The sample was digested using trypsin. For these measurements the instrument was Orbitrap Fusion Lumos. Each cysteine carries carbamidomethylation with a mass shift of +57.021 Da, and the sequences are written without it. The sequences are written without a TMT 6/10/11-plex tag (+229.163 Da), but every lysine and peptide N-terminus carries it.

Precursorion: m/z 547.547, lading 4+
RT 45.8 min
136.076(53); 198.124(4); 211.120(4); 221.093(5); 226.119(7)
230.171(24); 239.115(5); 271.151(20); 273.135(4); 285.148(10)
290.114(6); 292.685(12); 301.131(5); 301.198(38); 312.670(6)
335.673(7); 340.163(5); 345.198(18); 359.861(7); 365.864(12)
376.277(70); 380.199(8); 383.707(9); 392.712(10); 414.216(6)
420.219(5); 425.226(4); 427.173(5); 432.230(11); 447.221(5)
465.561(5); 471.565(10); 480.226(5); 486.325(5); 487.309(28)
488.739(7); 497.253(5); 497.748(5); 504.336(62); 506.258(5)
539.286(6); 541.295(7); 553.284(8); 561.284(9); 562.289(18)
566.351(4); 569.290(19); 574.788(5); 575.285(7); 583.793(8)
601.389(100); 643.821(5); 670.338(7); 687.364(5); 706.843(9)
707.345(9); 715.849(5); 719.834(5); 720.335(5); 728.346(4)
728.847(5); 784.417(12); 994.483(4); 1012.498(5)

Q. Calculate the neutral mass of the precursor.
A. 2186.159 Da, which is the difference m/z − 1.00728 multiplied by 4.

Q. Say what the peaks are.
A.
- Y immonium, 136.076
- int. PQ-CO, 198.124
- int. HT-CO, 211.120
- int. YG, 221.093
- int. PQ, 226.119
- whole tag, 230.171
- int. HT, 239.115
- int. HY-CO, 273.135
- b3++, 285.148
- y3-NH3++, 292.685
- int. HY, 301.131
- y3++, 301.198
- b4++, 335.673
- int. TTH, 340.163
- b1+, 345.198
- y1+, 376.277
- b5++, 414.216
- b2+, 432.230
- y2-H2O+, 486.325
- y2-NH3+, 487.309
- y2+, 504.336
- b7-H2O++, 506.258
- a3+, 541.295
- b3+, 569.290
- b8-H2O++, 574.788
- b8-NH3++, 575.285
- b8++, 583.793
- y3+, 601.389
- b4+, 670.338
- b11-H2O++, 728.346
- b11-H2O++ M+1, 728.847
- b7-NH3+, 1012.498

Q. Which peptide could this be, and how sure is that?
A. DSHTR[+0.9840]TTHYGSLPQK, 90%

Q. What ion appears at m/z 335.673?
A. m/z 335.673, ion b4++, the first 4 residues (DSHT), charge 2+.

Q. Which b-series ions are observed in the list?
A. b1, b2, b3, b4, b5 and b8.

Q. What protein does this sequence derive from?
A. Myelin basic protein (Mbp, P04370), residues 191 to 205.

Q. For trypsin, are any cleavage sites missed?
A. It has none.